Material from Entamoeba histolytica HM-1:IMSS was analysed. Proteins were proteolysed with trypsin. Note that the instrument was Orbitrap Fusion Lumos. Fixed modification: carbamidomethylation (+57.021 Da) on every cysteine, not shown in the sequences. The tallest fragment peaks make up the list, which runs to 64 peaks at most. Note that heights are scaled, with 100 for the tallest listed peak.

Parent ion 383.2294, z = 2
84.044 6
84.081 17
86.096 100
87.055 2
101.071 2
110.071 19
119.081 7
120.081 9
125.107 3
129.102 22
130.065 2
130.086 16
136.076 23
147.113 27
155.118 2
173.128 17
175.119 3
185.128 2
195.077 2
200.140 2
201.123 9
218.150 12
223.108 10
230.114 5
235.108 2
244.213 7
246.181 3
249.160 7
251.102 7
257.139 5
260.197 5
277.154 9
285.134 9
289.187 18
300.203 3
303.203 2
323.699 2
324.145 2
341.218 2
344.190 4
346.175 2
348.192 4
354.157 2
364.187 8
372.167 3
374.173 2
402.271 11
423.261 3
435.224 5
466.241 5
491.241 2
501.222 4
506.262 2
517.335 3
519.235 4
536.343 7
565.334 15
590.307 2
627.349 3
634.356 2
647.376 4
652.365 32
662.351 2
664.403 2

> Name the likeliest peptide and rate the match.
* LSYLAAK (prob. 99%)

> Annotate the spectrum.
86.096: imm L/I | 652.365: y(6) | 147.113: y(1) | 136.076: imm Y | 129.102: y(1)-H2O | 289.187: y(3) | 84.081: imm K-NH3 | 173.128: a(2) | 130.086: y(1)-NH3 | 565.334: y(5) | 218.150: y(2) | 402.271: y(4) | 223.108: internal SY-CO | 201.123: b(2) | 277.154: internal YL | 364.187: b(3) | 249.160: internal YL-CO | 251.102: internal SY | 435.224: internal SYLA | 348.192: internal YLA | 346.175: b(3)-H2O | 634.356: y(6)-H2O | 200.140: y(2)-H2O | 185.128: internal LA

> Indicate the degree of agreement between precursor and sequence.
Against the calculated m/z of 383.2289, the error is +1.3 ppm.

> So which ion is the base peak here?
The signal at m/z 86.096 is annotated imm L/I: the immonium ion of leucine or isoleucine.

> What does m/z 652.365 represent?
The peak at m/z 652.365 is assigned to y(6), which represents the last 6 residues (SYLAAK), charge 1+.

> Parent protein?
Coatomer alpha subunit, putative (EHI_088090, A0A8U0WPY0), residues 737 to 743.